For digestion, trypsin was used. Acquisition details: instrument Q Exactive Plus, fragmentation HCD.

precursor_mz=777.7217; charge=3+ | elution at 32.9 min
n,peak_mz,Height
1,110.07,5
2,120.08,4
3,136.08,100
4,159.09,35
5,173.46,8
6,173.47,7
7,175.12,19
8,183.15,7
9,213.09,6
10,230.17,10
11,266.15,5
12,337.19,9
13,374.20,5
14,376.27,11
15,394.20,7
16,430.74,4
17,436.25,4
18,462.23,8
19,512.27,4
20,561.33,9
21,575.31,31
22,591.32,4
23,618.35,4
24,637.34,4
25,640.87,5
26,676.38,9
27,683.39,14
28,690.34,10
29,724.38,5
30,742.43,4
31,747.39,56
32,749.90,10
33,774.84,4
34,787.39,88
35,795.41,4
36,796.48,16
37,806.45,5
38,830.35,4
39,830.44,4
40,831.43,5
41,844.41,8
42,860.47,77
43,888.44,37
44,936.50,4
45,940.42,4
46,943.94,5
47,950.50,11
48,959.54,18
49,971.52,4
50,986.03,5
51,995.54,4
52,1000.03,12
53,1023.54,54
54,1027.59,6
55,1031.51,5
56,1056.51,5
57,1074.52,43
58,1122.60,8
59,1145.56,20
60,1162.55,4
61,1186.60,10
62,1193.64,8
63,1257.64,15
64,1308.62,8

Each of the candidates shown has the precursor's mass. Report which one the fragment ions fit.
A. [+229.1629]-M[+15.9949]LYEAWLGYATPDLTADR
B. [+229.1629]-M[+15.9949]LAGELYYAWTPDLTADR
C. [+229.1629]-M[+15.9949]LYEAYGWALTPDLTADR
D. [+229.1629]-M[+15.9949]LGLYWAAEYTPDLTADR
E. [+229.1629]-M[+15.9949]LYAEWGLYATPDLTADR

B.

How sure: 99%
Explained peaks:
136.08,imm. Y
787.39,y7
860.47,b6
747.39,b5
1023.54,b7
1074.52,y9
888.44,y8
159.09,imm. W
575.31,y5
1145.56,y10
175.12,y1
959.54,b7-CH4SO
796.48,b6-CH4SO
1257.64,b9
683.39,b5-CH4SO
1186.60,b8
690.34,y6
230.17,tag ion
561.33,b3
1122.60,b8-CH4SO
1193.64,b9-CH4SO
1308.62,y11
462.23,y4
394.20,y7 2+
213.09,internal PD
1056.51,y9-H2O
995.54,a7
618.35,b4